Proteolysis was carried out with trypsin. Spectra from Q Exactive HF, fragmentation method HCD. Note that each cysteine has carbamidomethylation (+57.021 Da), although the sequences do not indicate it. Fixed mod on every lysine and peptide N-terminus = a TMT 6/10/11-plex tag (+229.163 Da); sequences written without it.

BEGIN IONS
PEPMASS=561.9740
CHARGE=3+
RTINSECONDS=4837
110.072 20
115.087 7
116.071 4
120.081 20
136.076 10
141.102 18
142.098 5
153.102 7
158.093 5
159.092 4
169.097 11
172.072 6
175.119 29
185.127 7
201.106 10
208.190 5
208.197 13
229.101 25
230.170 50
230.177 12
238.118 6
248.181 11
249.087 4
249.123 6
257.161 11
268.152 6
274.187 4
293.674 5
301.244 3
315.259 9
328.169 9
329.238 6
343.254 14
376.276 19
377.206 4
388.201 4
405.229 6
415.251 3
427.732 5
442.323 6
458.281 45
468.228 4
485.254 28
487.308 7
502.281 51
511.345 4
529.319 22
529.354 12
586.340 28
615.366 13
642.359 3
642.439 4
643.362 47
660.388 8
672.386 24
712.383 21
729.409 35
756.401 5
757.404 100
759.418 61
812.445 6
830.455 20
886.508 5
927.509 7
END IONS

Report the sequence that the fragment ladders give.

Taking the precursor at m/z 561.9740 with its charge of 3+, we get a neutral mass of 1682.900 Da.

y series | from C-terminus | start H2O + H+ (19.018):
y1 175.119: +156.101 = R
y2 274.187: +99.068 = V
y3 405.229: +131.042 = M
y4 502.281: +97.052 = P
y5 615.366: +113.085 = L/I
y6 672.386: +57.020 = G
y7 759.418: +87.032 = S
y8 830.455: +71.037 = A
y9 927.509: +97.054 = P
The last y ion falls 756.40 short of MH+, which corresponds to a gap (residues unknown)

b series from the N-terminal end, starting value H+ (1.007):
b1 343.254: +342.247 = L/I with the terminal +229.16
b2 458.281: +115.027 = D
b3 529.319: +71.038 = A
b4 586.340: +57.021 = G
b5 643.362: +57.022 = G
b6 757.404: +114.042 = N

For the matched peptide, LDAGGNPASGLPMVR, the calculated mass is 1682.898 Da. The mass differences alone cannot distinguish L from I.

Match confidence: 99%
Peak annotations: 175.119 y1, 274.187 y2, 405.229 y3, 502.281 y4, 615.366 y5, 672.386 y6, 759.418 y7, 830.455 y8, 927.509 y9, 343.254 b1, 458.281 b2, 529.319 b3, 586.340 b4, 643.362 b5, 757.404 b6, 158.093 y1-17, 257.161 y2-17, 388.201 y3-17, 485.254 y4-17, 812.445 y8-18, 315.259 a1, 729.409 a6, 141.102 int PA-28, 169.097 int PA, 172.072 int GN, 201.106 int PM-28, 229.101 int PM, 328.169 int PMV, 230.170 intact tag